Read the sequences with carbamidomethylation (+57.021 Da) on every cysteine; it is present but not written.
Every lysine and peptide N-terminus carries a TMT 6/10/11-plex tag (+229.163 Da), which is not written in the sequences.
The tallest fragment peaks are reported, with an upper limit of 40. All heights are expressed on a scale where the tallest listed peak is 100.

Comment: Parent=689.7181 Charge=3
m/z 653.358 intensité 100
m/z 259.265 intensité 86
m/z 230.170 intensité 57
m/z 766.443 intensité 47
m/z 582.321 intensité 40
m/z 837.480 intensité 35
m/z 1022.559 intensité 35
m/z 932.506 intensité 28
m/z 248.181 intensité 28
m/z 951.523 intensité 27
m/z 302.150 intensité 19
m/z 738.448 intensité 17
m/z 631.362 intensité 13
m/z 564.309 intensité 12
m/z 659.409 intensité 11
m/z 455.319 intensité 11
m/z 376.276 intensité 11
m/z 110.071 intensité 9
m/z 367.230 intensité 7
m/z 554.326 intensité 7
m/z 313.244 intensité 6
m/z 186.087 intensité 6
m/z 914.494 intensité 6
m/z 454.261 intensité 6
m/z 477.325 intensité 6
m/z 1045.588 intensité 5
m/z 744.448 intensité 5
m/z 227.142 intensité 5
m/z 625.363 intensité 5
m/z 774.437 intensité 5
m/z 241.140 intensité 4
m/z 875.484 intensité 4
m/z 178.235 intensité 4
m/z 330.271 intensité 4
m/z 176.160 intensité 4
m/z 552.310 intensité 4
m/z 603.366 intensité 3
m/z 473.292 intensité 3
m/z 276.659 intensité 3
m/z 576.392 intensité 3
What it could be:
1. HSQALANALGTDKPW, firm, 99%
Mods: only the fixed ones
Molecular formula: C87[13C]8H149N23[15N]2O26
Monoisotopic mass: 2066.1315 Da
Share of listed intensity explained: 75%
Neutral mass: 2066.132 Da
Order taken from the database: P14-W15
Assigned peaks:
y(2)	302.150
y(3)	659.409
y(4)	774.437
y(5)	875.484
y(6)	932.506
y(7)	1045.588
b(1)	367.230
b(2)	454.261
b(3)	582.321
b(4)	653.358
b(5)	766.443
b(6)	837.480
b(7)	951.523
b(8)	1022.559
y(6)-H2O	914.494
b(3)-H2O	564.309
a(3)	554.326
a(4)	625.363
a(5)	738.448
internal-AN	186.087
internal-KP	455.319
internal-DK	473.292
internal-GTDK	631.362
imm(H)	110.071
tag ion	230.170

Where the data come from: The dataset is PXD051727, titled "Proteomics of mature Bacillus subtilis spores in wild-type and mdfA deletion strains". The specimen is from Bacillus subtilis PY79. The sample: strain: PY79; material: mature spores; extract: high pH reversed-phase peptide fraction; fraction: 6. The protease used was trypsin. Instrument of acquisition: Orbitrap Fusion.